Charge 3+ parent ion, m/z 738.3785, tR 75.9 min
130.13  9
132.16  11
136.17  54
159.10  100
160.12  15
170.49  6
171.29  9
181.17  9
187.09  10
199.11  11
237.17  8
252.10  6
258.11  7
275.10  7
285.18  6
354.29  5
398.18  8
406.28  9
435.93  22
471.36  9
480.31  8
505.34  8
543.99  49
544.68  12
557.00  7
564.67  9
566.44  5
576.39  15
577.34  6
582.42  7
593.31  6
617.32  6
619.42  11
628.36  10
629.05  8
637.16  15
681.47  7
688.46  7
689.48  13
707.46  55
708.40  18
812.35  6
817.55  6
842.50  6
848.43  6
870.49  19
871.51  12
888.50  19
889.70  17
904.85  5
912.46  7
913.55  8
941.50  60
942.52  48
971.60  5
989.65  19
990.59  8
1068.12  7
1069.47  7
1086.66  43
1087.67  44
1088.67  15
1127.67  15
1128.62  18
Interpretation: HVGADLNYAWPTAQIAVMGAK
Reliability: high, 99%
Modifications: none
Molecular formula: C100H153N27O28S
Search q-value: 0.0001
Neutral mass: 2212.114 Da
Residues whose order the peaks leave open: H1-V2, G3-D5, G19-K21
Fragment annotation: [(130.13, "y1-NH3+"), (136.17, "Y immonium"), (159.10, "W immonium"), (237.17, "b2+"), (275.10, "y3+"), (354.29, "b7++"), (406.28, "y4+"), (435.93, "b8++"), (471.36, "b9++"), (480.31, "b5+"), (505.34, "y5+"), (543.99, "y11++"), (564.67, "b10++"), (576.39, "y6+"), (577.34, "y6+ isotope"), (593.31, "b6+"), (637.16, "y12++"), (689.48, "y7+"), (707.46, "b7+"), (708.40, "b7+ isotope"), (817.55, "y8+"), (842.50, "a8+"), (870.49, "b8+"), (888.50, "y9+"), (913.55, "a9+"), (941.50, "b9+"), (971.60, "y10-H2O+"), (989.65, "y10+"), (990.59, "y10+ isotope"), (1086.66, "y11+"), (1127.67, "b10+")]

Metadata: The sample was obtained from Methylorubrum extorquens PA1. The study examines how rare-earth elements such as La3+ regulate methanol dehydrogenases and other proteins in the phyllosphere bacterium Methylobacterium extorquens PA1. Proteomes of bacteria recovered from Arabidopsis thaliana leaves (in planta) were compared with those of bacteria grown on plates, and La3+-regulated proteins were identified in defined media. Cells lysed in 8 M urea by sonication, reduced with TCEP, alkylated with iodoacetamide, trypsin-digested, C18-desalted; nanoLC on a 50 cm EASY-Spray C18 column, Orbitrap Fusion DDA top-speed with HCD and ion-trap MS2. Sample conditions: strain: PA1; material: bacterial cells. Digestion: trypsin. Note that the data were acquired on Orbitrap Fusion with HCD fragmentation. Fragment masses are of low resolution, good to about 0.5 m/z.